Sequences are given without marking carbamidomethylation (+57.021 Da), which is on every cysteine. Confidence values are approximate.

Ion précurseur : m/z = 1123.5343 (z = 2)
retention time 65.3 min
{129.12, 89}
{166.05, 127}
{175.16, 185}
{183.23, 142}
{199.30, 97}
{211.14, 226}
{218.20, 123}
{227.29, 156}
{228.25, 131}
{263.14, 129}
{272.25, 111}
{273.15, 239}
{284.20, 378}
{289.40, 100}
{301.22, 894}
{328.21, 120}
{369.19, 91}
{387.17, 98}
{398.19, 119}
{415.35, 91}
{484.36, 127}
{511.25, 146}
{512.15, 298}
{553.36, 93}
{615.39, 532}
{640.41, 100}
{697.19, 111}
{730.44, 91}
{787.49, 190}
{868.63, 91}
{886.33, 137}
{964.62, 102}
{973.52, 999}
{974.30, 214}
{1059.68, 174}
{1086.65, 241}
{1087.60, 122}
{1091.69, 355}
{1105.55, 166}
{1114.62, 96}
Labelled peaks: 175.16 (y1 +R), 615.39 (y5), 730.44 (y6 +D), 787.49 (y7 +G), 973.52 (y9 +SV), 1086.65 (y10 +L), 868.63 (y15^2), 301.22 (b2 +YH), 398.19 (b3 +P), 511.25 (b4 +L), 273.15 (a2), 1114.62 (prec-H2O^2), 1087.60 (y10+i)
Ranking:
#1 YHPLWDQGYLSVGDTHTTR (0.99)
Error: -0.5 ppm | Observed mass: 2245.054 Da

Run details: The digestion used trypsin. The instrument used was Orbitrap Fusion Lumos. Fragment m/z values are accurate only to about 0.5.